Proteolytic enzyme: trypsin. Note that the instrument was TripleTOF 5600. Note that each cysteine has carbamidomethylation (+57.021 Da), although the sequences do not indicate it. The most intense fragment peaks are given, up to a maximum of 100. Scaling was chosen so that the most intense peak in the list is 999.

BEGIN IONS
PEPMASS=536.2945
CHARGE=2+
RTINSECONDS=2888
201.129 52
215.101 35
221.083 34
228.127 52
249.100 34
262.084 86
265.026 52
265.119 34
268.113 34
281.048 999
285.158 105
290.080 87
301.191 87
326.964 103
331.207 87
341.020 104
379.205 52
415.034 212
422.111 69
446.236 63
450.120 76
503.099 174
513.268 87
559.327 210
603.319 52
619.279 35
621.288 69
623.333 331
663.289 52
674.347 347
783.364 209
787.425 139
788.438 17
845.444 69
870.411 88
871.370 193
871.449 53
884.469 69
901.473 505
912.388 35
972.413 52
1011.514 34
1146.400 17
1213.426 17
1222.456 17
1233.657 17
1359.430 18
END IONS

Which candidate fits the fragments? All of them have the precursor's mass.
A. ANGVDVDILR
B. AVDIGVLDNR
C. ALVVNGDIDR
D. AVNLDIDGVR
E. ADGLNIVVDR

Option D.

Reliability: confident, 99%
Explained peaks: b3 (285.158), y3 (331.207), y4 (446.236), b5 (513.268), y5 (559.327), y6 (674.347), y7 (787.425), y8 (901.473)